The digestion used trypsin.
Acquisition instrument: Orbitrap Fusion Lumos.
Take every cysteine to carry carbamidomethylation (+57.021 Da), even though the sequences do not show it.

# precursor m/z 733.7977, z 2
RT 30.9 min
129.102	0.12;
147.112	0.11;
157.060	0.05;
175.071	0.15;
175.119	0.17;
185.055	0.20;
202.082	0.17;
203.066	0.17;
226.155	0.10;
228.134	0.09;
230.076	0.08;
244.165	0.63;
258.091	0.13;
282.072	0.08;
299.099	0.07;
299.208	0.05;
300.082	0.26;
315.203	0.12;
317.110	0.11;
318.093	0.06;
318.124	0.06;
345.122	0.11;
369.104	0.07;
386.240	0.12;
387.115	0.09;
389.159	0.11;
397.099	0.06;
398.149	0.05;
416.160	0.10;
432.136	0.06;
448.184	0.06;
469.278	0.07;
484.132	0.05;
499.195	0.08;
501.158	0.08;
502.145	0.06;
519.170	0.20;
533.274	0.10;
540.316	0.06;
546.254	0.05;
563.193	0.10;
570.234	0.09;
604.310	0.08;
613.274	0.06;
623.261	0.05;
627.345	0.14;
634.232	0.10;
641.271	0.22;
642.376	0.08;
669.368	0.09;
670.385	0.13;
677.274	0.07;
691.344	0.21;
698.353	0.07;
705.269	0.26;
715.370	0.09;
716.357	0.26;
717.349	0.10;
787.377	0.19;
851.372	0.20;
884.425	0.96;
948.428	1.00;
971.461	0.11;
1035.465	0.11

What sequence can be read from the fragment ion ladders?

Precursor record: m/z 733.7977 | charge 2+ | neutral mass 1465.581 Da.

The y-ion series, read from the C-terminus, with a start of 19.018 (water plus a proton):
y1 147.112: +128.094 = K
y2 244.165: +97.053 = P
y3 315.203: +71.038 = A
y4 386.240: +71.037 = A
y5 533.274: +147.034 = M(+15.99)
y6 604.310: +71.036 = A
y7 691.344: +87.034 = S
y8 851.372: +160.028 = C(+57.02)
y9 948.428: +97.056 = P
y10 1035.465: +87.037 = S
The gap from the last y ion to the whole peptide (MH+) is 431.12, which corresponds to a gap of unknown composition

b series (read from the N-terminus; start 1.007, a proton):
b2 203.066: +202.059 = perhaps A + M, or D + S (order unknown)
b3 318.093: +115.027 = D
b4 432.136: +114.043 = N
b5 519.170: +87.034 = S

Putting the steps together: <gap 202.059>DNSPCSAM[Oxidation]AAPK. This is not a full sequence.

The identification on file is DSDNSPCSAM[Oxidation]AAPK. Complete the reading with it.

202.059 Da is DS, whose residues add up to 202.059.
Whole peptide: calculated 1465.581 Da, measured 1465.581.

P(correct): 0.99
Matched peaks: 129.102 is y1-H2O, 147.112 is y1, 175.071 is a2, 185.055 is b2-H2O, 202.082 is internal NS, 203.066 is b2, 226.155 is y2-H2O, 230.076 is internal DN, 244.165 is y2, 258.091 is internal PC, 299.099 is internal SDN-H2O, 300.082 is b3-H2O, 315.203 is y3, 317.110 is internal SDN, 318.093 is b3, 345.122 is internal SPC, 386.240 is y4, 416.160 is internal PCSA, 432.136 is b4, 469.278 is y5-CH4SO, 501.158 is b5-H2O, 502.145 is b5-NH3, 519.170 is b5, 533.274 is y5, 540.316 is y6-CH4SO, 563.193 is internal PCSAM[Oxidation], 604.310 is y6, 627.345 is y7-CH4SO, 634.232 is internal PCSAM[Oxidation]A, 691.344 is y7, 787.377 is y8-CH4SO, 851.372 is y8, 884.425 is y9-CH4SO, 948.428 is y9, 971.461 is y10-CH4SO, 1035.465 is y10